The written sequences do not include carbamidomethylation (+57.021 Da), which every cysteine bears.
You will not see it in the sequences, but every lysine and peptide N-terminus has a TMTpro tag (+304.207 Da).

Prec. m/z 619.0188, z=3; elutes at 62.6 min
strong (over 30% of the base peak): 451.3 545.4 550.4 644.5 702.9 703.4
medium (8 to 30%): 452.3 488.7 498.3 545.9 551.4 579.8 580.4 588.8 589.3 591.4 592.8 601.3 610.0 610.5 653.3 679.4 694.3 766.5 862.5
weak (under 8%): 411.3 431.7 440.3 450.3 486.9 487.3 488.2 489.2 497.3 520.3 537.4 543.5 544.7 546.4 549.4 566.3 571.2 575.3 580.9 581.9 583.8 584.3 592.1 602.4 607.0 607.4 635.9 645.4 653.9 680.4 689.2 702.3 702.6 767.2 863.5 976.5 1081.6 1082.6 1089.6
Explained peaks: {"451.3": "y1", "550.4": "y2", "679.4": "y3", "766.5": "y4", "440.3": "y5²⁺", "497.3": "y6²⁺", "862.5": "b6", "976.5": "b7", "488.7": "b7²⁺", "1089.6": "b8", "545.4": "b8²⁺", "588.8": "b9²⁺", "653.3": "b10²⁺", "702.9": "b11²⁺", "579.8": "b9-H2O²⁺", "644.5": "b10-H2O²⁺", "452.3": "y1 13C", "551.4": "y2 13C", "680.4": "y3 13C", "863.5": "b6 13C"}
Suggested sequence: ASENGVNLSEVK
Posterior probability: 99%
Elemental formula: C67[13C]14H137N17[15N]4O27
Monoisotopic mass: 1854.0344 Da
Precursor mass error: +0.1 ppm
Matched intensity: 64%
Cleavages seen: 6 of 11
Organism: Streptomyces formicae
Cleavage: one end was not made by the enzyme
Stretches of unproven order: A1-V6

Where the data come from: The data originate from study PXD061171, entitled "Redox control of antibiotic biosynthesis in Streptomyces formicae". Sample: Streptomyces formicae. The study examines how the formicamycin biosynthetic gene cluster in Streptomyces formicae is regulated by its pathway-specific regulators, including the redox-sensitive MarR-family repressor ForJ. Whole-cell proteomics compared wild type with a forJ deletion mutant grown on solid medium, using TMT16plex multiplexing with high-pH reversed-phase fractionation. Sample details: material: whole-cell biomass; medium: SFM agar; time: 5 days growth. Protein cleavage by trypsin. Fragmentation by CID; spectra measured on Orbitrap Eclipse. Low-resolution MS/MS; allow 0.5 m/z on fragment masses.